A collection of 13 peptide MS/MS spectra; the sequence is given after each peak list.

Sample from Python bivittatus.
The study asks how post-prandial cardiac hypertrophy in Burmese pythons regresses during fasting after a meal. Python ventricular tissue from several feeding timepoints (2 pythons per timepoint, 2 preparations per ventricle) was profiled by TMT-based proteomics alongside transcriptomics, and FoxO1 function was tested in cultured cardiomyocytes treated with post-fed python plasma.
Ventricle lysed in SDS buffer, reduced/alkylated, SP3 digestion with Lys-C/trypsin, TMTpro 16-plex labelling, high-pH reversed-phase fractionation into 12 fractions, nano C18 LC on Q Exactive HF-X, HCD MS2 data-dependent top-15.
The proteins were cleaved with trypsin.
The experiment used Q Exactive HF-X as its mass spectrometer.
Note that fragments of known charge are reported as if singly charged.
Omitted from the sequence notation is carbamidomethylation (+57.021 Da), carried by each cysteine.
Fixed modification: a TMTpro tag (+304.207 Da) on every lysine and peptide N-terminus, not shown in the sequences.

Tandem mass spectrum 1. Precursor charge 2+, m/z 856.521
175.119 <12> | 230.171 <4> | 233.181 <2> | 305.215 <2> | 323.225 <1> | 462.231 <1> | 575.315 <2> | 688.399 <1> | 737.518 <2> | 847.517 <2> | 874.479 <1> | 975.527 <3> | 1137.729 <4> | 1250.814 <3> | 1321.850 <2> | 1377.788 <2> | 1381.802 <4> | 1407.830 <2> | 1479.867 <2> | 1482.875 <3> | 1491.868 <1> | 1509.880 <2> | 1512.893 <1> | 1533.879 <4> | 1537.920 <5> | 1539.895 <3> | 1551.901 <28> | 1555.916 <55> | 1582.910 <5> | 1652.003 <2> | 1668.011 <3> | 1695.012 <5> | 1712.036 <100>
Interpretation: KTWILATDR (0.90)
Mods: only the fixed ones | Explained intensity: 53% | Backbone bonds with an ion: 7 of 8 | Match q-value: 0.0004
What each peak is: y(1) = 175.119 | tag ion = 305.215 | y(4) = 462.231 | y(5) = 575.315 | y(6) = 688.399 | b(1) = 737.518 | prec-18^2 = 847.517 | y(7) = 874.479 | y(8) = 975.527 | b(4) = 1137.729 | b(5) = 1250.814 | b(6) = 1321.850 | b(8) = 1537.920 | prec = 1712.036

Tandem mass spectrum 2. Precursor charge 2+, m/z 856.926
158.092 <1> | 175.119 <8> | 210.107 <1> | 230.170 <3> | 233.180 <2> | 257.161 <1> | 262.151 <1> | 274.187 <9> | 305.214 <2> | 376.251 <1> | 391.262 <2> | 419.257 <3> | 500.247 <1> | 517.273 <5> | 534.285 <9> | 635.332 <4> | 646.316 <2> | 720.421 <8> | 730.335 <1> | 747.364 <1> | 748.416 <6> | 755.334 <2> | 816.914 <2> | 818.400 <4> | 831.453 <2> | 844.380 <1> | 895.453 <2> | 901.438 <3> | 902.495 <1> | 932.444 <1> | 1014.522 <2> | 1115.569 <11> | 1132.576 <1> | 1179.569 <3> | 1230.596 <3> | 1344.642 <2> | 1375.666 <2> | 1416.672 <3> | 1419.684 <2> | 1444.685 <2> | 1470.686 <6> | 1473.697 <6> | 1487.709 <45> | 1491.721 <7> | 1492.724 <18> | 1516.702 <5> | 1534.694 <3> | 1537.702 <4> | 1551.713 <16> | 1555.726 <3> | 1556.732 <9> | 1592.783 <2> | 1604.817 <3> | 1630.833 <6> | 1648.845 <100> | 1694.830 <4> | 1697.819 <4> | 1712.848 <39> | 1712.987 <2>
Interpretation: NDTIM[Oxidation]ATENEVR (0.99)
Mods: oxidation on M5 | Explained intensity: 34% | Backbone bonds with an ion: 10 of 11 | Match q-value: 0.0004
What each peak is: y(1)-17 = 158.092 | y(1) = 175.119 | y(2)-17 = 257.161 | y(2) = 274.187 | tag ion = 305.214 | a(1) = 391.262 | b(1) = 419.257 | y(4)-17 = 500.247 | y(4) = 517.273 | b(2) = 534.285 | b(3) = 635.332 | y(5) = 646.316 | a(4) = 720.421 | y(6)-17 = 730.335 | y(6) = 747.364 | b(4) = 748.416 | y(7) = 818.400 | b(5)-64 = 831.453 | b(5) = 895.453 | y(8)-64 = 901.438 | b(6)-64 = 902.495 | y(9)-64 = 1014.522 | y(10)-64 = 1115.569 | b(8)-64 = 1132.576 | y(10) = 1179.569 | y(11)-64 = 1230.596 | b(10)-64 = 1375.666 | prec = 1712.848

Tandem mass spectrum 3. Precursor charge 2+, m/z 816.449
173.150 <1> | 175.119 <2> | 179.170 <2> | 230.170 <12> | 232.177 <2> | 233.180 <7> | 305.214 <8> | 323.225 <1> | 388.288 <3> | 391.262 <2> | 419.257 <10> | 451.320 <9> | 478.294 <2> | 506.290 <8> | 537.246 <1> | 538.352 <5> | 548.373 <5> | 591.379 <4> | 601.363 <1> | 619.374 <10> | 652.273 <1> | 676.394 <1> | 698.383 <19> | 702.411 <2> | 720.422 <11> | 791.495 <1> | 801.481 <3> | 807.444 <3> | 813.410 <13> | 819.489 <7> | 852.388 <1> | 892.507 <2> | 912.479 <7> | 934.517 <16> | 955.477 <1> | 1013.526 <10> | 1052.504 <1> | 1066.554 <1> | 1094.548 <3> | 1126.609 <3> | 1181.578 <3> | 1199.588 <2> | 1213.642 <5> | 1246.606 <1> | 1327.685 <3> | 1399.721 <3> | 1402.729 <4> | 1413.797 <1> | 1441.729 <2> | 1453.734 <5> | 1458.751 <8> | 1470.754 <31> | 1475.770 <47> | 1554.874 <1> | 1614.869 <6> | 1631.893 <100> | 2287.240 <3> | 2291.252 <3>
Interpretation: NSLTVDCSK (0.99)
Mods: only the fixed ones | Explained intensity: 62% | Backbone bonds with an ion: 8 of 8 | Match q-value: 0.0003
What each peak is: tag ion = 305.214 | a(1) = 391.262 | b(1) = 419.257 | y(1) = 451.320 | a(2) = 478.294 | b(2) = 506.290 | y(2) = 538.352 | a(3) = 591.379 | b(3)-18 = 601.363 | b(3) = 619.374 | y(3) = 698.383 | b(4)-18 = 702.411 | b(4) = 720.422 | a(5) = 791.495 | b(5)-18 = 801.481 | prec-18^2 = 807.444 | y(4) = 813.410 | b(5) = 819.489 | y(5) = 912.479 | b(6) = 934.517 | y(6) = 1013.526 | a(7) = 1066.554 | b(7) = 1094.548 | y(7) = 1126.609 | b(8) = 1181.578 | y(8) = 1213.642 | prec = 1631.893

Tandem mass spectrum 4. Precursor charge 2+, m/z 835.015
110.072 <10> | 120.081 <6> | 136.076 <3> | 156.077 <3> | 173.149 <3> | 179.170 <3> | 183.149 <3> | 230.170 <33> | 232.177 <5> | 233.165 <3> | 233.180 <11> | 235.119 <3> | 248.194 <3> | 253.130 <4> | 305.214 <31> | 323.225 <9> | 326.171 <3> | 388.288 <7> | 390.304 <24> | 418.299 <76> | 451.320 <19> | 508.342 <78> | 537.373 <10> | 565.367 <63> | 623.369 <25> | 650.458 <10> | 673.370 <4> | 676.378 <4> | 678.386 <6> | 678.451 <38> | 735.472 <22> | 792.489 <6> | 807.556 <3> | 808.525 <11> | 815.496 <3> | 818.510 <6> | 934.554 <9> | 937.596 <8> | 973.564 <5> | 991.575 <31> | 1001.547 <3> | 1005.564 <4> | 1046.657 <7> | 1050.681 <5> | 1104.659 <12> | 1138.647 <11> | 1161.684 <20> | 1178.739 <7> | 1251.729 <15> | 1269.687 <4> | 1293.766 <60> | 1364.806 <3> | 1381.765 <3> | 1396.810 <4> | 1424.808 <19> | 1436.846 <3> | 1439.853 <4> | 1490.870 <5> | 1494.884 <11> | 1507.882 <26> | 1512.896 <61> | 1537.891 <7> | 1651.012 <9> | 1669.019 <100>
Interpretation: LFIGTPIDGK (0.99)
Mods: only the fixed ones | Explained intensity: 61% | Backbone bonds with an ion: 7 of 9 | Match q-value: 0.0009
What each peak is: immonium F = 120.081 | tag ion = 305.214 | int PID = 326.171 | a(1) = 390.304 | b(1) = 418.299 | y(1) = 451.320 | y(2) = 508.342 | a(2) = 537.373 | b(2) = 565.367 | y(3) = 623.369 | a(3) = 650.458 | b(3) = 678.451 | b(4) = 735.472 | y(5)-18 = 815.496 | b(5)-18 = 818.510 | y(6) = 934.554 | y(7)-18 = 973.564 | y(7) = 991.575 | b(7) = 1046.657 | y(8) = 1104.659 | b(8) = 1161.684 | y(9) = 1251.729 | prec = 1669.019

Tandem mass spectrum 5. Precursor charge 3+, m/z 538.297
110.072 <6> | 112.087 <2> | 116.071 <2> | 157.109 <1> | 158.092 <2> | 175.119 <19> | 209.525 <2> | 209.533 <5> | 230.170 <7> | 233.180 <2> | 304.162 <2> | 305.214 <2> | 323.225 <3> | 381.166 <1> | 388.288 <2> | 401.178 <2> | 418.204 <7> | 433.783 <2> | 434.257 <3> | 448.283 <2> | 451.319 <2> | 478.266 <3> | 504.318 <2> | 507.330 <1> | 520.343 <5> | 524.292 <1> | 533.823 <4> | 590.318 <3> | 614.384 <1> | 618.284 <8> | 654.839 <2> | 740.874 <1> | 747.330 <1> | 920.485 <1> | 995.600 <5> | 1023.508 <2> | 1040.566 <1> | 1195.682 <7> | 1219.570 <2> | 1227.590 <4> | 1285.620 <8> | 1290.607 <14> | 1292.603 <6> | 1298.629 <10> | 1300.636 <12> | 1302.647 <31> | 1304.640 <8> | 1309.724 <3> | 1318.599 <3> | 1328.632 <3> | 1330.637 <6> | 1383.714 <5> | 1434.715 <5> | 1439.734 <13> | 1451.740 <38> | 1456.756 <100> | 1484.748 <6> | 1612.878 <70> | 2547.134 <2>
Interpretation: EKEAENER (0.90)
Mods: only the fixed ones | Explained intensity: 30% | Backbone bonds with an ion: 7 of 7 | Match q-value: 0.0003
What each peak is: immonium R-17 = 112.087 | y(1)-18 = 157.109 | y(1)-17 = 158.092 | y(1) = 175.119 | y(2) = 304.162 | tag ion = 305.214 | y(3)-17 = 401.178 | y(3) = 418.204 | b(2)^2 = 433.783 | b(1) = 434.257 | b(4)^2 = 533.823 | y(7)^2 = 590.318 | y(5) = 618.284 | y(6) = 747.330 | b(3) = 995.600 | b(5) = 1195.682 | b(6) = 1309.724 | prec = 1612.878

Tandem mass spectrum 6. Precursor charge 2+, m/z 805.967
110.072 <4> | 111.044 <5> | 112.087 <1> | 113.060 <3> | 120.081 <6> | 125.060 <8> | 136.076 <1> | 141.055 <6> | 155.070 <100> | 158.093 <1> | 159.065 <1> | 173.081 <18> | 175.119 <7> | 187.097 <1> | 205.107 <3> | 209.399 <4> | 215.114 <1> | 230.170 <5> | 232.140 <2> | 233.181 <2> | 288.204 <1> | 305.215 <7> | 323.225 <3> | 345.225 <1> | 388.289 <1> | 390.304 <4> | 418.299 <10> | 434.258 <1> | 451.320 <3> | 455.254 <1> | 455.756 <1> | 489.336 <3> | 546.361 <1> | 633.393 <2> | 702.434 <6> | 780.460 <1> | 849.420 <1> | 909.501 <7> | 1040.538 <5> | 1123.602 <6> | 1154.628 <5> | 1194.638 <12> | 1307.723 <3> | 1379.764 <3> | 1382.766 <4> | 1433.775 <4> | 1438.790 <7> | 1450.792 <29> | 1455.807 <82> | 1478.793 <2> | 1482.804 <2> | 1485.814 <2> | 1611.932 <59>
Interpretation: LAGSFEMLIIGR (0.90)
Mods: only the fixed ones | Explained intensity: 14% | Backbone bonds with an ion: 10 of 11 | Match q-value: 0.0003
What each peak is: immonium R-17 = 112.087 | immonium F = 120.081 | y(1)-17 = 158.093 | y(1) = 175.119 | y(2)-17 = 215.114 | y(2) = 232.140 | tag ion = 305.215 | y(3) = 345.225 | a(1) = 390.304 | b(1) = 418.299 | b(2) = 489.336 | b(3) = 546.361 | b(4) = 633.393 | y(6) = 702.434 | b(5) = 780.460 | b(6) = 909.501 | b(7) = 1040.538

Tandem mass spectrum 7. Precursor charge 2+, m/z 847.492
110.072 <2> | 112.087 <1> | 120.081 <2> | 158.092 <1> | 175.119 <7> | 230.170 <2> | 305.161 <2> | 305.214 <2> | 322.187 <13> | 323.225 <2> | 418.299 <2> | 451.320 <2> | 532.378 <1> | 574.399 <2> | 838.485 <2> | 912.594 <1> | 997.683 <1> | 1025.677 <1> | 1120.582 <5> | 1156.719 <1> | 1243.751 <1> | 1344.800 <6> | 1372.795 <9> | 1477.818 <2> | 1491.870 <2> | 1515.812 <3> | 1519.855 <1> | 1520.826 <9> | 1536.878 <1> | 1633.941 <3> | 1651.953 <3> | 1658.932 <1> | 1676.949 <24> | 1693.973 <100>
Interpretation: IRPIQIMSEFR (0.99)
Mods: only the fixed ones | Explained intensity: 75% | Backbone bonds with an ion: 8 of 10 | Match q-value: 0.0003
What each peak is: immonium R-17 = 112.087 | immonium F = 120.081 | y(1)-17 = 158.092 | y(1) = 175.119 | y(2)-17 = 305.161 | tag ion = 305.214 | y(2) = 322.187 | b(1) = 418.299 | b(2) = 574.399 | prec-18^2 = 838.485 | b(5) = 912.594 | a(6) = 997.683 | b(6) = 1025.677 | y(9) = 1120.582 | b(7) = 1156.719 | b(8) = 1243.751 | a(9) = 1344.800 | b(9) = 1372.795 | a(10) = 1491.870 | b(10) = 1519.855 | prec = 1693.973

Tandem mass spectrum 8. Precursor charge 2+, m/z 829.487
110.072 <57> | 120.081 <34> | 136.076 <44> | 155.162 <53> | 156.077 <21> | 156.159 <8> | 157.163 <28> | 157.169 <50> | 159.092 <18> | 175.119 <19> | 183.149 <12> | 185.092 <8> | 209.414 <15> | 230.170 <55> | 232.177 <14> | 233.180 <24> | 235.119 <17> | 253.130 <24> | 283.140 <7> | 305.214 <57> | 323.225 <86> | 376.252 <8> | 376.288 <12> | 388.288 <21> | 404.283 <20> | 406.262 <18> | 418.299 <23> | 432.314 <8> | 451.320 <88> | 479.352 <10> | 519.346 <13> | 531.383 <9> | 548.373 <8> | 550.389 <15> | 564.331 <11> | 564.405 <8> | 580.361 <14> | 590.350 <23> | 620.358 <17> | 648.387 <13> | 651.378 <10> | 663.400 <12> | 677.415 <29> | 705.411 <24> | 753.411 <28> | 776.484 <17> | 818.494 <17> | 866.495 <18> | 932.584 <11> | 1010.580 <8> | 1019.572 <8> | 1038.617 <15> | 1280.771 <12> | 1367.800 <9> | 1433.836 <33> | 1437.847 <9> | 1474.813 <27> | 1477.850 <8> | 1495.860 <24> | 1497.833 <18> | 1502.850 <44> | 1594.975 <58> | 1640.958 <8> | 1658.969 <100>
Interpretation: TLADIIM[Oxidation]EK (0.90)
Mods: oxidation on M7 | Explained intensity: 19% | Backbone bonds with an ion: 6 of 8 | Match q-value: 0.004
What each peak is: tag ion = 305.214 | b(1) = 406.262 | y(1) = 451.320 | b(2) = 519.346 | y(2) = 580.361 | y(3)-64 = 663.400 | a(4) = 677.415 | b(4) = 705.411 | y(4)-64 = 776.484 | b(5) = 818.494

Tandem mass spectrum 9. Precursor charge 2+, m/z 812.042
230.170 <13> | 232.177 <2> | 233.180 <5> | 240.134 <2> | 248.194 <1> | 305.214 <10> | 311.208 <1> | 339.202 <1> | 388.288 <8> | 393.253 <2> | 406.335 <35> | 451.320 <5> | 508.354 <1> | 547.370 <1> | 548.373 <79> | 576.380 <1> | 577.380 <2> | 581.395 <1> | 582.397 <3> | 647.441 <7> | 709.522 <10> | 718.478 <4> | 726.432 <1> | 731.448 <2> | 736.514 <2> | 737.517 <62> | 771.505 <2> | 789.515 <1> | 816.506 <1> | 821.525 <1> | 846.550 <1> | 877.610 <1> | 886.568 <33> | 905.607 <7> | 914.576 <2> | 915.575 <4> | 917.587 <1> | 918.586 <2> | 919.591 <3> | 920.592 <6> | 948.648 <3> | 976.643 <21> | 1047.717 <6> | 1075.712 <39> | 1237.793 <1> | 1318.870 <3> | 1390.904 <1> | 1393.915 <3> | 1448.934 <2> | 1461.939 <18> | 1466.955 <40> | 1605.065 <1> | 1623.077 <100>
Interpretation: KPAAVPK (0.99)
Mods: only the fixed ones | Explained intensity: 69% | Backbone bonds with an ion: 6 of 6 | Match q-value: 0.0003
What each peak is: int PAA = 240.134 | tag ion = 305.214 | int PAAV = 339.202 | y(1) = 451.320 | y(2) = 548.373 | y(3) = 647.441 | a(1) = 709.522 | y(4) = 718.478 | b(1) = 737.517 | y(5) = 789.515 | a(3) = 877.610 | y(6) = 886.568 | b(3) = 905.607 | a(4) = 948.648 | b(4) = 976.643 | a(5) = 1047.717 | b(5) = 1075.712 | prec = 1623.077

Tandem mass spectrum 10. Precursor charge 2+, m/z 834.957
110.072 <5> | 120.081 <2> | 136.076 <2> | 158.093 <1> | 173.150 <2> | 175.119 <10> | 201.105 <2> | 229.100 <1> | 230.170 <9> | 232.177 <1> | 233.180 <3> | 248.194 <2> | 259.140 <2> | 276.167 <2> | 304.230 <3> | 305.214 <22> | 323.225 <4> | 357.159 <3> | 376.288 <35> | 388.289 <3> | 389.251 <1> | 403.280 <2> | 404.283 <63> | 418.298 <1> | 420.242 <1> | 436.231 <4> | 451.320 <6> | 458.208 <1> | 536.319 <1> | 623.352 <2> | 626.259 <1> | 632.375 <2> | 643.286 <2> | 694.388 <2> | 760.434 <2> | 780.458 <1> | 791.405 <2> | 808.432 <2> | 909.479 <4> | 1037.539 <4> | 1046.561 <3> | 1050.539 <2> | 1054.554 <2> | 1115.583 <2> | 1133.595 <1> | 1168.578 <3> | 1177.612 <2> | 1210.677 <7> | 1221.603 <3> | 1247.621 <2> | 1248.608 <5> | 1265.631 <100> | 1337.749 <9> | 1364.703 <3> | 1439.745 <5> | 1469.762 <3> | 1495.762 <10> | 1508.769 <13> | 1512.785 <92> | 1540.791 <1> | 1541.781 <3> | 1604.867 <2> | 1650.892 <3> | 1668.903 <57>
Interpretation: VPMQTNASFITR (0.99)
Mods: only the fixed ones | Explained intensity: 62% | Backbone bonds with an ion: 11 of 11 | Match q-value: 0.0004
What each peak is: immonium F = 120.081 | y(1)-17 = 158.093 | y(1) = 175.119 | int PM-28 = 201.105 | int PM = 229.100 | y(2)-17 = 259.140 | y(2) = 276.167 | tag ion = 305.214 | int PMQ = 357.159 | a(1) = 376.288 | y(3) = 389.251 | b(1) = 404.283 | int PMQT = 458.208 | y(4) = 536.319 | y(5) = 623.352 | b(3) = 632.375 | int PMQTNA = 643.286 | y(6) = 694.388 | b(4) = 760.434 | y(7)-17 = 791.405 | y(7) = 808.432 | y(8) = 909.479 | y(9) = 1037.539 | b(7) = 1046.561 | b(8)-18 = 1115.583 | b(8) = 1133.595 | y(10) = 1168.578 | y(11)-18 = 1247.621 | y(11)-17 = 1248.608 | y(11) = 1265.631 | prec = 1668.903

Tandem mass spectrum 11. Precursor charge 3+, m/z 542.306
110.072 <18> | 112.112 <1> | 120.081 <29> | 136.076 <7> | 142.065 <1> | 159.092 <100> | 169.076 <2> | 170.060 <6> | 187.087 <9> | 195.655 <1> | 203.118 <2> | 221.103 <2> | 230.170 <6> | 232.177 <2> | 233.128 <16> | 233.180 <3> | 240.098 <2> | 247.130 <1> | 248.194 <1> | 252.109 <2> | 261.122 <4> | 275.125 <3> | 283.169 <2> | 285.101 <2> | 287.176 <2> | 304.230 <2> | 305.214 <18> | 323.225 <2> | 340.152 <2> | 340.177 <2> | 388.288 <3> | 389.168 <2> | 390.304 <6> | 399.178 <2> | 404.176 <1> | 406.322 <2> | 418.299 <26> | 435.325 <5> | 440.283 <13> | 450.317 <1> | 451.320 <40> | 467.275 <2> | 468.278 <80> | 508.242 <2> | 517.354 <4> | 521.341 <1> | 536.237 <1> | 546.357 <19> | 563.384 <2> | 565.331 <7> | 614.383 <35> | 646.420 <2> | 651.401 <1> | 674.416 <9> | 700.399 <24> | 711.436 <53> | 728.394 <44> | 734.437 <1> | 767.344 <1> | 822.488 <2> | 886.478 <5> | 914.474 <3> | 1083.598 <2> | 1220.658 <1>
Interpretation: YPYWPYK (0.99)
Mods: only the fixed ones | Explained intensity: 69% | Backbone bonds with an ion: 6 of 6 | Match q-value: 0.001
What each peak is: immonium Y = 136.076 | immonium W = 159.092 | int PY-28 = 233.128 | int PY = 261.122 | tag ion = 305.214 | a(1) = 440.283 | y(1) = 451.320 | b(1) = 468.278 | b(2) = 565.331 | y(2) = 614.383 | a(3) = 700.399 | y(3) = 711.436 | b(3) = 728.394 | a(4) = 886.478 | b(4) = 914.474

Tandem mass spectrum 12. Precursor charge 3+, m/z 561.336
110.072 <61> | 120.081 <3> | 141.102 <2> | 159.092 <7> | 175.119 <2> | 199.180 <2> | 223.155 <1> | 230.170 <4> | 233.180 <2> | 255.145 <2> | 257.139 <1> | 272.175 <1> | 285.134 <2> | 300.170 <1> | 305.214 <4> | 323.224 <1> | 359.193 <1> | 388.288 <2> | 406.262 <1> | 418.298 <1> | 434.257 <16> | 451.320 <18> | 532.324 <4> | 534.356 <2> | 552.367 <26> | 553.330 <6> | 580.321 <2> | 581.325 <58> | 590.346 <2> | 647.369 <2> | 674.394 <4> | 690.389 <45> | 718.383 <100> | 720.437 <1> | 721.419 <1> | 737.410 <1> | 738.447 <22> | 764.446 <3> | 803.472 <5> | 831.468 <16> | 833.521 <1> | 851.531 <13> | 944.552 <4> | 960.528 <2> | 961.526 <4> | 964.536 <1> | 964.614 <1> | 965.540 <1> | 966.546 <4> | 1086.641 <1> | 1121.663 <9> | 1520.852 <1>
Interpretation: EFHILWTK (0.99)
Mods: only the fixed ones | Explained intensity: 87% | Backbone bonds with an ion: 7 of 7 | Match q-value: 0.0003
What each peak is: immonium H = 110.072 | immonium F = 120.081 | immonium W = 159.092 | int FH-28 = 257.139 | int LW-28 = 272.175 | int FH = 285.134 | int LW = 300.170 | tag ion = 305.214 | a(1) = 406.262 | b(1) = 434.257 | y(1) = 451.320 | y(2)-18 = 534.356 | y(2) = 552.367 | a(2) = 553.330 | b(2) = 581.325 | a(3) = 690.389 | b(3) = 718.383 | y(3)-18 = 720.437 | y(3)-17 = 721.419 | y(3) = 738.447 | a(4) = 803.472 | b(4) = 831.468 | y(4)-18 = 833.521 | y(4) = 851.531 | b(5) = 944.552 | y(5) = 964.614

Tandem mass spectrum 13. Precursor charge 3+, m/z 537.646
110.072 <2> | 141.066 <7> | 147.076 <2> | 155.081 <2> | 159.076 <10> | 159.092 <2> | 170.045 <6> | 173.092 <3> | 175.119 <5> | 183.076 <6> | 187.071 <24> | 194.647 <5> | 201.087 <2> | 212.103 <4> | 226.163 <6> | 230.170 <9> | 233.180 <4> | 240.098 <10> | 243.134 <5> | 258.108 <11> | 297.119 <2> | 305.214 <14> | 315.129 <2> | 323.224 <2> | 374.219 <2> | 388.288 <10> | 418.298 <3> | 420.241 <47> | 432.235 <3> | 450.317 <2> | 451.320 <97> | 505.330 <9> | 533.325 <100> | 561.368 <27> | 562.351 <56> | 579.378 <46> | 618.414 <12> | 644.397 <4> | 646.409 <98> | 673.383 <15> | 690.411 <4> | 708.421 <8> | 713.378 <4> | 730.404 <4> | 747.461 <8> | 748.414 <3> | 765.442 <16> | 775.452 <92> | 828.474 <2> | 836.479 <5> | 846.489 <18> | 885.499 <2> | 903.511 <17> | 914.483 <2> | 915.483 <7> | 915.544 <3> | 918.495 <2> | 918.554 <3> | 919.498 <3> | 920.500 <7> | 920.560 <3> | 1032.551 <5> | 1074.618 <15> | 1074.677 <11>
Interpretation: DLLEAGEQK (0.99)
Mods: only the fixed ones | Explained intensity: 83% | Backbone bonds with an ion: 8 of 8 | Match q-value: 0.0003
What each peak is: int GE-28 = 159.076 | int EA-28 = 173.092 | int EA-18 = 183.076 | int GE = 187.071 | int EA = 201.087 | y(1)^2 = 226.163 | int EQ-18 = 240.098 | int LE = 243.134 | int EQ = 258.108 | int GEQ-18 = 297.119 | tag ion = 305.214 | int GEQ = 315.129 | y(4)-18^2 = 374.219 | b(1) = 420.241 | y(1) = 451.320 | a(2) = 505.330 | b(2) = 533.325 | y(2)-18 = 561.368 | y(2)-17 = 562.351 | y(2) = 579.378 | a(3) = 618.414 | b(3) = 646.409 | y(3)-18 = 690.411 | y(3) = 708.421 | a(4) = 747.461 | y(4)-17 = 748.414 | y(4) = 765.442 | b(4) = 775.452 | b(5)-18 = 828.474 | y(5) = 836.479 | b(5) = 846.489 | b(6)-18 = 885.499 | b(6) = 903.511 | b(7) = 1032.551